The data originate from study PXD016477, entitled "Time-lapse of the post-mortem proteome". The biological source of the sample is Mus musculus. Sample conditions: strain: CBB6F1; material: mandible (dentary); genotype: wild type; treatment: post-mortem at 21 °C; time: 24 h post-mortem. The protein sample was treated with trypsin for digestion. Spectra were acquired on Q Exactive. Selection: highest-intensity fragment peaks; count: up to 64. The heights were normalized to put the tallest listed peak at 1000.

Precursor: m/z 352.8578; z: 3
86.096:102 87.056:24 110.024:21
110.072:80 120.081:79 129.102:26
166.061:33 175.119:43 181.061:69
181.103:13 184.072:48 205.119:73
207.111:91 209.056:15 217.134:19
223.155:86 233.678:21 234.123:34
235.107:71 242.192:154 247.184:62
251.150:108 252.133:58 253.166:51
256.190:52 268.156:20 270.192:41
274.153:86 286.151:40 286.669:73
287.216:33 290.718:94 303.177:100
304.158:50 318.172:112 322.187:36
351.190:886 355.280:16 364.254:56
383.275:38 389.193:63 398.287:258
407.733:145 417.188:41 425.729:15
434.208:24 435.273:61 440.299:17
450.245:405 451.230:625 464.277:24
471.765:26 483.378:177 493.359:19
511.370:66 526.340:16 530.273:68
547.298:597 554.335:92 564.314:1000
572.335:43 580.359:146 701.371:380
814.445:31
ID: NGAIHIFRE
P(correct): 0.99
Other contenders: none found
Modified residues: none | Elemental formula: C47H73N15O13 | Precursor mass error: +0.3 ppm | Intensity explained: 50% | Cleavages seen: 6 of 8 | Protein's organism: Mus musculus | Observed mass: 1055.552 Da
Explained peaks:
- 86.096: imm(L/I)
- 87.056: a1
- 110.072: imm(H)
- 120.081: imm(F)
- 223.155: internal IH-28
- 251.150: internal IH
- 286.151: y2-18
- 304.158: y2
- 322.187: internal AIH
- 351.190: y5^2+
- 407.733: y6^2+
- 434.208: y3-17
- 435.273: internal AIHI
- 451.230: y3
- 471.765: y8^2+
- 564.314: y4
- 701.371: y5